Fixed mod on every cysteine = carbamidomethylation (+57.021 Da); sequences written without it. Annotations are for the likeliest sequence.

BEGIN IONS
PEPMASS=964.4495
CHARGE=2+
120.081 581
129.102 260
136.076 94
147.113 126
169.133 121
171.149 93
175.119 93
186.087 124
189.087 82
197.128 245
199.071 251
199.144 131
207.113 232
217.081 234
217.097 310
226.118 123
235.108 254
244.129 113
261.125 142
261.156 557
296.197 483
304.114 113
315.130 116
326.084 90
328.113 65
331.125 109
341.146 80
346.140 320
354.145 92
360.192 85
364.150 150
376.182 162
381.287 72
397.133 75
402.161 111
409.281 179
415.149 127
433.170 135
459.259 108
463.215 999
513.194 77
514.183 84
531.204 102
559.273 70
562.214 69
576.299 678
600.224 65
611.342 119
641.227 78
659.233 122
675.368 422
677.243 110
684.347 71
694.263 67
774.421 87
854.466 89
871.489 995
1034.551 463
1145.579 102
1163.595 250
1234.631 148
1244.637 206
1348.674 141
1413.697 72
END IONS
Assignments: 120.081 F immonium, 129.102 y1-18, 136.076 Y immonium, 147.113 y1, 169.133 PV-28 internal, 171.149 VV-28 internal, 186.087 NA internal, 189.087 SE-28 internal, 197.128 PV internal, 199.071 SE-18 internal, 199.144 VV internal, 207.113 a2, 217.081 SE internal, 217.097 b2-18, 235.108 b2, 244.129 y2-17, 261.125 YP internal, 261.156 y2, 296.197 PVV internal, 304.114 SES internal, 315.130 ENA internal, 331.125 SEN internal, 346.140 b3-18, 360.192 YPV internal, 364.150 b3, 376.182 y3, 402.161 SENA internal, 409.281 PVVI internal, 433.170 b4-18, 459.259 YPVV internal, 463.215 y4, 559.273 y5-17, 562.214 b5-18, 576.299 y5, 611.342 PVVISD internal, 675.368 y6, 677.243 b6-17, 694.263 b6, 854.466 y8-17, 871.489 y8, 1034.551 y9, 1145.579 y10-18, 1163.595 y10, 1234.631 y11, 1348.674 y12
Peptide call: FSESENAEYPVVISDNK 0.99
Elemental formula: C84H126N20O32
Calculated mass: 1926.8847 Da
Precursor mass error: -0.1 ppm
Explained intensity: 86%
Backbone bonds with an ion: 13 of 16
Observed mass: 1926.884 Da
Residues whose order the peaks leave open: F1-S2, S4-E5, P10-V11

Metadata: Organisms in this study: Spodoptera frugiperda and Trichoplusia ni. Sample details: strain: Sf21; material: cells; extract: tryptic peptides, high pH reversed-phase prefractionated; method: MaxQuant Andromeda peak list, HCD FTMS. The peptides come from proteins digested with trypsin. These are deconvoluted peaks, so an ion of higher charge, the precursor included, can appear at its 1+ m/z.